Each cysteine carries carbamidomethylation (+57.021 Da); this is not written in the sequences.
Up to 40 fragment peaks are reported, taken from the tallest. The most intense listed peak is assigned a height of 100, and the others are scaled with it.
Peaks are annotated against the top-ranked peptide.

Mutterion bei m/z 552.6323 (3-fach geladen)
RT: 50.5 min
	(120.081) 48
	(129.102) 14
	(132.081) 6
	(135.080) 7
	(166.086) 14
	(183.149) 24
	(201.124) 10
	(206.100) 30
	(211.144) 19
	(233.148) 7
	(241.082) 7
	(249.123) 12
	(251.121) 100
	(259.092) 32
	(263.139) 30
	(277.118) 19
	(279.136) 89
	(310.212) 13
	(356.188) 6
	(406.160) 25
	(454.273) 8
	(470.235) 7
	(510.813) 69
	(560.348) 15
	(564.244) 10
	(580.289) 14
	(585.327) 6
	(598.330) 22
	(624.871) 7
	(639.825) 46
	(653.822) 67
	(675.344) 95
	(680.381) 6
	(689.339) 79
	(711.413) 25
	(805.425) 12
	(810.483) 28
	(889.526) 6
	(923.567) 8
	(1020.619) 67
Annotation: a(2) = 251.121, y(9)++ = 510.813, y(9) = 1020.619, imm(F) = 120.081, y(7) = 810.483, y(6) = 711.413, int FEE = 406.160, y(5) = 598.330, y(10)++ = 560.348, int VPI = 310.212, y(8) = 923.567, y(11)++ = 624.871, y(4) = 470.235, y(12)-H2O++ = 680.381, y(3) = 356.188
Proposed sequence: MFEEVPIVIKNSHL - 0.99
Elemental formula: C76H122N18O21S
Precursor error: -0.1 ppm
Protein: Eukaryotic translation initiation factor 3 subunit H (EIF3H, O15372)
Taxon: Homo sapiens
Neutral mass: 1654.875 Da
Stretches of unproven order: M1-E3, S12-L14

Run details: This sample is of Homo sapiens origin. Sample conditions: strain: HEK 293T; extract: chymotrypsin digest. Enzyme used for proteolysis: chymotrypsin. The spectra come from Q Exactive, and fragmentation was by HCD.